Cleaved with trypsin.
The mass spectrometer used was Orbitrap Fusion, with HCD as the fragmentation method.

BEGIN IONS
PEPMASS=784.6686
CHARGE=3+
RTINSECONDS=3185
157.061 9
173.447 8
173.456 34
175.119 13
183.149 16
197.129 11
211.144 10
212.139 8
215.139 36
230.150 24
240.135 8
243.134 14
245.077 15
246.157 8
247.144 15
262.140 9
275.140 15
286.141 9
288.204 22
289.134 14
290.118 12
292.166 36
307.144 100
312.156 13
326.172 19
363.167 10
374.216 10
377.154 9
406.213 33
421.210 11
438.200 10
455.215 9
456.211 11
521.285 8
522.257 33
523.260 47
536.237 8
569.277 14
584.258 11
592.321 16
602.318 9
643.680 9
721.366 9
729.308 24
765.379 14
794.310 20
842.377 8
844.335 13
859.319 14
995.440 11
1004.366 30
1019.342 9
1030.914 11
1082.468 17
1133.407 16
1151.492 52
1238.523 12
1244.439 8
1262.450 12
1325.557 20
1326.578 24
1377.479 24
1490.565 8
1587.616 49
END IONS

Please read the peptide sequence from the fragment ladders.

The 3+ precursor at m/z 784.6686 corresponds to a neutral mass of 2350.984 Da.

Stepping through the y ions from the C-terminus, beginning from water plus a proton (19.018):
y2 307.144: +288.126 = a gap that could be C(+57.02) + K
y3 406.213: +99.069 = V
y4 569.277: +163.064 = Y
y5 729.308: +160.031 = C(+57.02)
y6 844.335: +115.027 = D
y7 1004.366: +160.031 = C(+57.02)
y8 1133.407: +129.041 = E
y9 1262.450: +129.043 = E
y10 1377.479: +115.029 = D
y11 1490.565: +113.086 = L/I
y12 1587.616: +97.051 = P
The last y ion falls 764.38 short of MH+, which corresponds to a gap, not read here

Start at 1.007 (a proton) and follow the b series from the N-terminus:
b2 292.166: +291.159 = a gap that could be K + Y
b3 421.210: +129.044 = E
b4 536.237: +115.027 = D
b6 765.379: +229.142 = a gap that could be K + T

What the steps support is (291.159 Da)ED(229.142 Da)PLDEEC[+57.0215]DC[+57.0215]YV(288.126 Da); they leave the rest open. Read L as L or I.

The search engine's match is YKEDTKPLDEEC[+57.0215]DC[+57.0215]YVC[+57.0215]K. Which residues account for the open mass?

291.159 Da is YK, whose residues add up to 291.158.
229.142 Da is TK, whose residues add up to 229.143.
288.126 Da is C[+57.0215]K, whose residues add up to 288.126.
Total: 2350.976 Da calculated, 2350.984 Da from the precursor.

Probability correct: 99%
Peaks accounted for: 183.15 = int. PL-CO, 211.14 = int. PL, 212.14 = int. TK-H2O, 230.15 = int. TK, 245.08 = int. ED, 275.14 = b2-NH3+, 289.13 = y2-H2O+, 290.12 = y2-NH3+, 292.17 = b2+, 307.14 = y2+, 326.17 = int. PLD, 406.21 = y3+, 421.21 = b3+, 455.22 = int. PLDE, 536.24 = b4+, 569.28 = y4+, 584.26 = int. PLDEE, 729.31 = y5+, 765.38 = b6+, 794.31 = y12++, 844.34 = y6+, 1004.37 = y7+, 1030.91 = y16++, 1133.41 = y8+, 1244.44 = y9-H2O+, 1262.45 = y9+, 1377.48 = y10+, 1490.57 = y11+, 1587.62 = y12+